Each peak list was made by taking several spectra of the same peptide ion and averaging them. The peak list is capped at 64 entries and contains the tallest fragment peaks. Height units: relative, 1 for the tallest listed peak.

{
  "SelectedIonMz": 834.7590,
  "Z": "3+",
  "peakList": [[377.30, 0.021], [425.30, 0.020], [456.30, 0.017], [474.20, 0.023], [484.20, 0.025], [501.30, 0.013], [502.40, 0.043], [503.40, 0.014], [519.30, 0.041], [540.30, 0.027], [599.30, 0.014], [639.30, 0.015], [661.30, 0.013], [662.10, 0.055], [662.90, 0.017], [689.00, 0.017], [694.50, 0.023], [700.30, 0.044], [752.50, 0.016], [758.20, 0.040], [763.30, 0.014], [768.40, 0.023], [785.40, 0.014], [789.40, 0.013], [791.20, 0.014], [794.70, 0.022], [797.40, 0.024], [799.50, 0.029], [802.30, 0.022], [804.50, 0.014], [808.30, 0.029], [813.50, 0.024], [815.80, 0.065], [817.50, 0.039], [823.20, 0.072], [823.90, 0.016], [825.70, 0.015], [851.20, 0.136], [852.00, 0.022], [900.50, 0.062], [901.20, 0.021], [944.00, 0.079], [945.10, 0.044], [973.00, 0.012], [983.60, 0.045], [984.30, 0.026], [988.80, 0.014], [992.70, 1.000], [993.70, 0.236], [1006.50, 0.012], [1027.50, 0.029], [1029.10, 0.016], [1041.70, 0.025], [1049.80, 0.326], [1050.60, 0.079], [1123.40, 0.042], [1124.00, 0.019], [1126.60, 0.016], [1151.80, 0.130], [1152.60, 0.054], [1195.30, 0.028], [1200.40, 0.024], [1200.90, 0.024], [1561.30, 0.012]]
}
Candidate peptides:
1) LSGFNPSVADSSDVVFQLVDHIR - confident, 99%
Modifications: none
Elemental formula: C111H172N30O36
Calculated mass: 2501.2551 Da
Protein match: Tyrosine-protein phosphatase 1 (pyp1, P27574)
Position in protein: 494-516
Explained peaks:
ion	m/z
b5+	519.30
y4+	540.30
y13++	758.20
b8+	802.30
y15++	851.20
y16++	900.50
y17++	944.00
y18-H2O++	983.60
y18++	992.70
y8+	1027.50
y19++	1049.80
y20++	1123.40
y21++	1151.80
y22++	1195.30

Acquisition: Species sampled: Schizosaccharomyces pombe. Note that fragmentation was by CID. Expect fragment mass errors of up to 0.5 m/z.